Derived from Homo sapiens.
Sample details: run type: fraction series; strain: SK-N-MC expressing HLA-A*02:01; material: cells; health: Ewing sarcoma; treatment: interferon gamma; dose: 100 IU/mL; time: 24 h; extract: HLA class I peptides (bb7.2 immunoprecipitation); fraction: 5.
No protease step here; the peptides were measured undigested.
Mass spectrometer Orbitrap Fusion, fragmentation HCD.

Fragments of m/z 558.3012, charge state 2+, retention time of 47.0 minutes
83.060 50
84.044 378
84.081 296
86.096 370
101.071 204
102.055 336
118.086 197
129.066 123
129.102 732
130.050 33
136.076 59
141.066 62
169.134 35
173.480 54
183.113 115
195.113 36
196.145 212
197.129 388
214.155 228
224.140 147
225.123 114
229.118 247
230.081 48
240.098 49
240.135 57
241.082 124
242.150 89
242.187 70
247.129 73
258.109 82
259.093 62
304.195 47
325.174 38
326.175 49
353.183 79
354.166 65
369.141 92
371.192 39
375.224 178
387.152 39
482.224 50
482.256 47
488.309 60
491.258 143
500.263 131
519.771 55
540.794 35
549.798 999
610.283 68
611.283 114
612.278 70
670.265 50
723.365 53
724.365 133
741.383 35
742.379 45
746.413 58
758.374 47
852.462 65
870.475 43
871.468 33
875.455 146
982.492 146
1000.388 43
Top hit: QLEEQLKEV
Estimated probability: 99%
Modifications: none; Molecular formula: C48H82N12O18; Calculated monoisotopic mass: 1114.5870 Da; Backbone bonds with an ion: 6 of 8; From protein: Epidermal growth factor receptor substrate 15 (EPS15, P42566); Organism: Homo sapiens
Peaks accounted for:
m/z 84.044: imm E-18
m/z 84.081: imm K-17
m/z 86.096: imm L/I
m/z 101.071: a1
m/z 102.055: imm E
m/z 118.086: y1
m/z 214.155: a2
m/z 224.140: b2-18
m/z 225.123: b2-17
m/z 229.118: y2-18
m/z 240.098: internal-EQ-18
m/z 241.082: internal-EE-18
m/z 242.150: b2
m/z 242.187: internal-LK
m/z 247.129: y2
m/z 258.109: internal-EQ
m/z 259.093: internal-EE
m/z 353.183: b3-18
m/z 354.166: b3-17
m/z 369.141: internal-EEQ-18
m/z 371.192: b3
m/z 375.224: y3
m/z 387.152: internal-EEQ
m/z 482.224: b4-18
m/z 488.309: y4
m/z 610.283: b5-18
m/z 723.365: b6-18
m/z 741.383: b6